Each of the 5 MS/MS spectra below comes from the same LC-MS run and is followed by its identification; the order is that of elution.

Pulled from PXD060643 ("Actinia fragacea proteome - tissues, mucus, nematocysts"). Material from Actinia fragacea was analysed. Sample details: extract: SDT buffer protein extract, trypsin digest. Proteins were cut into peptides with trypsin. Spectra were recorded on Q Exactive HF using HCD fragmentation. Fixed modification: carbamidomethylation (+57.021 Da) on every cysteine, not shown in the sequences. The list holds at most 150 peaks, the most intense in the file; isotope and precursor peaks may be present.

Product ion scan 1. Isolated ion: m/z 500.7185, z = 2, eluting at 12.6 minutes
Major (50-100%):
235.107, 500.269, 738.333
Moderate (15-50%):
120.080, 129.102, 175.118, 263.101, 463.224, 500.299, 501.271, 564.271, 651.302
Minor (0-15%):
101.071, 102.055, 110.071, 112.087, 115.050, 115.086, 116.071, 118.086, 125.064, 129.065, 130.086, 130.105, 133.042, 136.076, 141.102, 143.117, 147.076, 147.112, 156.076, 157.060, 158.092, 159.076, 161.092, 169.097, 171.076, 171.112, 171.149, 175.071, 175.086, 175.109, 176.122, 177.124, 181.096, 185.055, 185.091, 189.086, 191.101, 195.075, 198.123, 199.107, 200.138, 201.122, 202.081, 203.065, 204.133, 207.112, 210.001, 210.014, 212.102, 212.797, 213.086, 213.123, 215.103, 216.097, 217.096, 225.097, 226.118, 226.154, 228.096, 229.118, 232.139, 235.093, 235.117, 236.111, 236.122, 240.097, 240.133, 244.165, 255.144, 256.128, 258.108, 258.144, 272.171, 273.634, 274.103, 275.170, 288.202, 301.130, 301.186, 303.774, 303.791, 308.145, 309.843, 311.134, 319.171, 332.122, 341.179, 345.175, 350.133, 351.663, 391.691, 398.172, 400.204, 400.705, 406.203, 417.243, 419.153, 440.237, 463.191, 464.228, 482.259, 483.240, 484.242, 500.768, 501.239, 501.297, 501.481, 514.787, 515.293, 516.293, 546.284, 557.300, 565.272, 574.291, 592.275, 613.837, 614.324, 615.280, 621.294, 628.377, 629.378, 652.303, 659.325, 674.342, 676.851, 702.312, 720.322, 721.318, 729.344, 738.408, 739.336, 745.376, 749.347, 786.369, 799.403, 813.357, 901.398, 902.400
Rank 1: DFSSTGSSGR [near certain]
PTMs: none
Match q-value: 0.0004
Ion assignments:
immonium R-NH3: 112.087
immonium F: 120.080
int(SS-CO): 147.076
int(SS-H2O): 157.060
y1-NH3: 158.092
int(TG): 159.076
int(ST-CO): 161.092
int(ST-H2O): 171.076
int(SS): 175.071
y1: 175.118
y1+i: 176.122
int(ST): 189.086
y2: 232.139
a2: 235.107
a2+i: 236.111
b2: 263.101
y6-H2O(2+): 273.634
y3: 319.171
b3-H2O: 332.122
b3: 350.133
y4: 406.203
b4-H2O: 419.153
y5: 463.224
y5+i: 464.228
y6: 564.271
y6+i: 565.272
y7: 651.302
y7+i: 652.303
y8-H2O: 720.322
y8: 738.333
y8+i: 739.336

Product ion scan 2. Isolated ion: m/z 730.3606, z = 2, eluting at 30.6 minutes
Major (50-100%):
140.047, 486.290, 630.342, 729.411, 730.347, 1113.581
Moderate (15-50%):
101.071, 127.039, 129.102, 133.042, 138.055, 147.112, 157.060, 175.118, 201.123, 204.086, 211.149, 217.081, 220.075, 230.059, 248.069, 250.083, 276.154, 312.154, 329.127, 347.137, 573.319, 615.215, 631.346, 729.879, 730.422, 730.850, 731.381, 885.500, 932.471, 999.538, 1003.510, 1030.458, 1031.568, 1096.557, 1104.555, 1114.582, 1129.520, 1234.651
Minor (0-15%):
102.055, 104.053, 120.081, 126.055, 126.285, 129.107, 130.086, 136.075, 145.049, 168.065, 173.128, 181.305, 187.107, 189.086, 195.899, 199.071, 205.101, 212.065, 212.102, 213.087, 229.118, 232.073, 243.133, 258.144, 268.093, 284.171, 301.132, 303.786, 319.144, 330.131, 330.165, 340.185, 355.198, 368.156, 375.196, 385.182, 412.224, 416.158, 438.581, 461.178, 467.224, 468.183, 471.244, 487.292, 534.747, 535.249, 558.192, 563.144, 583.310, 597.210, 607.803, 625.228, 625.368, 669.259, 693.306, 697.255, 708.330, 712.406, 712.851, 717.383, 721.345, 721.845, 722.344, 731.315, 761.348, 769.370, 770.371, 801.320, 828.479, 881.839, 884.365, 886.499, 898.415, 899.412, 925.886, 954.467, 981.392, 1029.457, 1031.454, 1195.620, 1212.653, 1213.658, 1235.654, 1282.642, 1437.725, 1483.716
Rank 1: CSVNNGVVGSPLEK [near certain]
PTMs: only the fixed ones
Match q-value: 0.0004
Ion assignments:
immonium E: 102.055
y1-H2O: 129.102
y1-NH3: 130.086
a1: 133.042
y1: 147.112
int(SV): 187.107
a2: 220.075
b2-H2O: 230.059
int(LE): 243.133
b2: 248.069
y2-H2O: 258.144
y2: 276.154
a3: 319.144
b3-H2O: 329.127
b3-H2O+i: 330.131
int(PLE): 340.185
b3: 347.137
int(GSPL): 355.198
int(VNNG): 385.182
b4: 461.178
y4: 486.290
y4+i: 487.292
b5-NH3: 558.192
y5: 573.319
b6-NH3: 615.215
y6: 630.342
y6+i: 631.346
y8: 828.479
y9: 885.500
y9+i: 886.499
y10: 999.538
y11-NH3: 1096.557
y11: 1113.581
y11+i: 1114.582
y12-NH3: 1195.620
y12: 1212.653
y12+i: 1213.658

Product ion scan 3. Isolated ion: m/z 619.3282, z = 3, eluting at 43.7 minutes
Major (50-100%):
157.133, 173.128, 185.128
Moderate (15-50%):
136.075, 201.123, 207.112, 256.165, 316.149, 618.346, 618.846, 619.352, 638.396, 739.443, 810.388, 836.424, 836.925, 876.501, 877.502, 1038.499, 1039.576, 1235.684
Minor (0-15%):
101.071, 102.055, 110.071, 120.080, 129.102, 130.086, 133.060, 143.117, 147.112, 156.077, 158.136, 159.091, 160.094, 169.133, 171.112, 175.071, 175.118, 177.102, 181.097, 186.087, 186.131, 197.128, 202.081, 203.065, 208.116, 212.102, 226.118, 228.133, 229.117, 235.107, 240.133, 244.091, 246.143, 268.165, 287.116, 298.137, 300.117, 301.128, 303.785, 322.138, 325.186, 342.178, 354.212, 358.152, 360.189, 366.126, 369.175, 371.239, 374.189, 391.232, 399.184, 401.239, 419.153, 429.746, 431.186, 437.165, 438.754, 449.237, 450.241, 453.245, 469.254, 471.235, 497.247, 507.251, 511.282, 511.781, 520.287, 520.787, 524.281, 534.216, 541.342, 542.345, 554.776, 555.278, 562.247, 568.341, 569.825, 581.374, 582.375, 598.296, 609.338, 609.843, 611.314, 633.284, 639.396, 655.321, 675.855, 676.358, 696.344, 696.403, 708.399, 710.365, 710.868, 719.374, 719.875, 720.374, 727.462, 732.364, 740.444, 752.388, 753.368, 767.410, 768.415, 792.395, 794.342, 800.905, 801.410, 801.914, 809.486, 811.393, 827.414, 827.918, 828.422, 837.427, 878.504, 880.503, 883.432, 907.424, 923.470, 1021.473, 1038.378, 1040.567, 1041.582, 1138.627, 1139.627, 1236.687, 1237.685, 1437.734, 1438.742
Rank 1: AIAYSDPVYHTGPLPVR [near certain]
PTMs: none
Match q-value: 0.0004
Ion assignments:
immonium H: 110.071
immonium Y: 136.075
a2: 157.133
a2+i: 158.136
int(PV-CO): 169.133
int(SD-CO): 175.071
y1: 175.118
b2: 185.128
b2+i: 186.131
int(PV): 197.128
int(SD): 203.065
int(AY-CO): 207.112
int(AY-CO)+i: 208.116
int(AY): 235.107
b3: 256.165
int(GPL): 268.165
int(SDP): 300.117
int(YH): 301.128
int(AYS): 322.138
y3-NH3: 354.212
int(PVY): 360.189
int(YSD): 366.126
y3: 371.239
int(SDPV): 399.184
y8-H2O(2+): 429.746
int(AYSD): 437.165
y8(2+): 438.754
int(PVYH): 497.247
y9-H2O(2+): 511.282
y9-H2O(2+)+i: 511.781
y9(2+): 520.287
y9(2+)+i: 520.787
y10(2+): 569.825
y5: 581.374
y5+i: 582.375
int(PVYHT): 598.296
y11-H2O(2+): 609.338
y11-H2O(2+)+i: 609.843
y6: 638.396
y6+i: 639.396
int(PVYHTG): 655.321
y12(2+): 675.855
y12(2+)+i: 676.358
y13-H2O(2+): 710.365
y13-H2O(2+)+i: 710.868
y13(2+): 719.374
y13(2+)+i: 719.875
y13(2+)+2i: 720.374
y7: 739.443
y7+i: 740.444
y14-NH3(2+): 792.395
y14(2+): 800.905
y14(2+)+i: 801.410
y14(2+)+2i: 801.914
y15-H2O(2+): 827.414
y15-H2O(2+)+i: 827.918
y15-H2O(2+)+2i: 828.422
y15(2+): 836.424
y15(2+)+i: 836.925
y15(2+)+2i: 837.427
y8: 876.501
y8+i: 877.502
y8+2i: 878.504
y10: 1138.627
y10+i: 1139.627
y11: 1235.684
y11+i: 1236.687
y11+2i: 1237.685
y13: 1437.734
y13+i: 1438.742

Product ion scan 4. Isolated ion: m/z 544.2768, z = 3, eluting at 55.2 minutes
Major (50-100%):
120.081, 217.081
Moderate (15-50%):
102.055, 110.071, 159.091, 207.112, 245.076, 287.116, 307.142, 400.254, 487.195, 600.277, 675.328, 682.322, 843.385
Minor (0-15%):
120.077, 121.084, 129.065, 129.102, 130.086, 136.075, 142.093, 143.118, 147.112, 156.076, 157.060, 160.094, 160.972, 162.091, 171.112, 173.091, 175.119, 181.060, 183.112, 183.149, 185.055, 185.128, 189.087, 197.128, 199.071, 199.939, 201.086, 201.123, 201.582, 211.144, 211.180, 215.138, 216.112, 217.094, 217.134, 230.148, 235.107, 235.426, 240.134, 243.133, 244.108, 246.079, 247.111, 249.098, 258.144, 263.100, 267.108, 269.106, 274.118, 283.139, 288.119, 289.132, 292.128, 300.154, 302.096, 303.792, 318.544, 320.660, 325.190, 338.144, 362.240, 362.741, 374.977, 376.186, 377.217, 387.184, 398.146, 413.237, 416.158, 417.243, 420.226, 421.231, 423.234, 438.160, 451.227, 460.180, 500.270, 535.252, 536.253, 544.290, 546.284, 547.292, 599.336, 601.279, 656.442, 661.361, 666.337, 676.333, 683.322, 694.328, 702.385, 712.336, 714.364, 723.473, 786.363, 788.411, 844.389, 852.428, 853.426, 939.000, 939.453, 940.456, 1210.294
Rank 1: KEEIVDEIEELER [very likely]
PTMs: none
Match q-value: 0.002
Ion assignments:
immonium E: 102.055
y1: 175.119
a2: 230.148
b2-H2O: 240.134
b2: 258.144
b3: 387.184
y3: 417.243
b4: 500.270
y4: 546.284
y4+i: 547.292
b5: 599.336
y5: 675.328
y5+i: 676.333
b6: 714.364
y6: 788.411
b8-NH3: 939.453
b8-NH3+i: 940.456

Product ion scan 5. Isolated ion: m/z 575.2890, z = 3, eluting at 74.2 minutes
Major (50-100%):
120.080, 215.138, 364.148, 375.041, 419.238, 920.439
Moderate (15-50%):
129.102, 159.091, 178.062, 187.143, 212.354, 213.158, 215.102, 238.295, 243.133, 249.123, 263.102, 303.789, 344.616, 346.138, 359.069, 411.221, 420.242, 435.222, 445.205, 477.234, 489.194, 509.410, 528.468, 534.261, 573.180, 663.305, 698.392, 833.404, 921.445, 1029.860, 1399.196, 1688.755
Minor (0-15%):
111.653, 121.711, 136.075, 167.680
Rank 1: LEYDAVISGIEDPFR [very likely]
PTMs: none
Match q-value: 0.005
Ion assignments:
immonium F: 120.080
immonium Y: 136.075
a2: 215.138
b2: 243.133
y3: 419.238
y3+i: 420.242
int(EDPF): 489.194
y4: 534.261
y5: 663.305
y7: 833.404
y8: 920.439
y8+i: 921.445